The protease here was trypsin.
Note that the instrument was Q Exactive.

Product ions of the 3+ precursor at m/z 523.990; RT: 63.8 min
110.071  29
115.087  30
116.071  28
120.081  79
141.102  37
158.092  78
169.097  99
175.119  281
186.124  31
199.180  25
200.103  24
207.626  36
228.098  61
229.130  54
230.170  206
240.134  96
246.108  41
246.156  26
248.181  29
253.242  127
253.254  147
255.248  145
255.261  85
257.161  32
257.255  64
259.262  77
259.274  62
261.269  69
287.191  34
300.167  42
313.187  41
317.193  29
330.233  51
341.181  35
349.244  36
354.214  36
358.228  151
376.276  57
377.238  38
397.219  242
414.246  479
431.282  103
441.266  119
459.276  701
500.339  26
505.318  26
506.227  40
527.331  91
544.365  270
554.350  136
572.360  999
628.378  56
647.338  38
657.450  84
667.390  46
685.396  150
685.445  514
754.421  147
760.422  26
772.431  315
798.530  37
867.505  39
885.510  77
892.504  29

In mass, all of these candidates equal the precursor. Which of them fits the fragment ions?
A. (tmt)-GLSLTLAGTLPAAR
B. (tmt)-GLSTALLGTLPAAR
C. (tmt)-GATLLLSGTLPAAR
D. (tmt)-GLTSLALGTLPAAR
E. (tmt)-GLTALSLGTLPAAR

Choose C, (tmt)-GATLLLSGTLPAAR. Matched ions (b and y): 9 for A, 9 for B, 16 for C, 9 for D and 12 for E.

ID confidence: 99%
Peak annotations:
175.12	y1
246.16	y2
317.19	y3
414.25	y4
207.63	y4 2+
527.33	y5
628.38	y6
685.40	y7
772.43	y8
885.51	y9
287.19	b1
358.23	b2
459.28	b3
572.36	b4
685.45	b5
798.53	b6
158.09	y1-NH3
229.13	y2-NH3
300.17	y3-NH3
397.22	y4-NH3
667.39	y7-H2O
754.42	y8-H2O
867.51	y9-H2O
441.27	b3-H2O
554.35	b4-H2O
330.23	a2
431.28	a3
544.37	a4
657.45	a5
141.10	internal PA-CO
169.10	internal PA
228.10	internal SGT-H2O
240.13	internal PAA
246.11	internal SGT
230.17	cleaved tag